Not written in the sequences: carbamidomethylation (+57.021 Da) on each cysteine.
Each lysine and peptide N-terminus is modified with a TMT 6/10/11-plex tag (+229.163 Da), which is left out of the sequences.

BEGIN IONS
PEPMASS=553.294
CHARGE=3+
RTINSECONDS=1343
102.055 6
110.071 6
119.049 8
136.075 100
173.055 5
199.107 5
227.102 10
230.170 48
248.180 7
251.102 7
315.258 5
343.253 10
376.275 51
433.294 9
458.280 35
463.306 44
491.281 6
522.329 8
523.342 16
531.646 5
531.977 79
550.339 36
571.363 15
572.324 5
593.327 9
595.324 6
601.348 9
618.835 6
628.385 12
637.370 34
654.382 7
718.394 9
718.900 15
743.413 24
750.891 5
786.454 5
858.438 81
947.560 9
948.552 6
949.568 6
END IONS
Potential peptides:
1) LDLGDDYSSSK, probability 99%
Molecular formula: C66[13C]8H118N14[15N]2O26
Explained intensity: 66%
Bonds covered: 10 of 10
Measured neutral mass: 1656.860 Da
Stretches of unproven order: none
Matched peaks:
136.075: imm(Y)
173.055: internal-GD
230.170: intact tag
251.102: internal-YS
315.258: a1
343.253: b1
376.275: y1
458.280: b2
463.306: y2
550.339: y3
571.363: b3
628.385: b4
637.370: y4
743.413: b5
858.438: b6

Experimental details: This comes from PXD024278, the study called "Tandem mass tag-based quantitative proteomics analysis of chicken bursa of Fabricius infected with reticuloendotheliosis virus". Organism: Gallus gallus. The sample: strain: specific-pathogen-free chicken; material: bursa of Fabricius; fraction: 5. The proteins underwent trypsin digestion. Mass spectrometer: Q Exactive Plus. Fragmentation method: HCD.